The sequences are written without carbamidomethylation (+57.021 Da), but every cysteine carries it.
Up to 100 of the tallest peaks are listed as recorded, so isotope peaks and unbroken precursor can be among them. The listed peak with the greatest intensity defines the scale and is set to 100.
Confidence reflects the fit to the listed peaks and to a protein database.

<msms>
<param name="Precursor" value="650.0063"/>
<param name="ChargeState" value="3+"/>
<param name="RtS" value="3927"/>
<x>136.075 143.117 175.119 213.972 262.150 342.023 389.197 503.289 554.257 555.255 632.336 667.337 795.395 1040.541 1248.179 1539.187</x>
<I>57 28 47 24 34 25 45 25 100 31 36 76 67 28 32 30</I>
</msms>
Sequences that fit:
#1 VPVLQDTETGIQIYESR - 90%
Monoisotopic mass: 1946.9949 Da
Intensity explained: 71%
Backbone bonds with an ion: 6 of 16
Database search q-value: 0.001
Source protein: GST N-terminal domain-containing protein (ASPBRDRAFT_35578, A0A1L9U2M5)
Order not fixed by the main ion series: V1-G10, Y14-E15
Marked peaks: 175.119 is y1 | 262.150 is y2 | 554.257 is y4 | 667.337 is y5 | 795.395 is y6 | 1040.541 is b10 | 389.197 is y6-H2O++ | 136.075 is Y immonium | 555.255 is y4 isotope

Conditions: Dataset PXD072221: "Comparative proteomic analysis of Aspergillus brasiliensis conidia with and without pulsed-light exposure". Sample from Aspergillus brasiliensis CBS 101740. The digesting enzyme was trypsin. For these measurements the instrument was Q Exactive HF.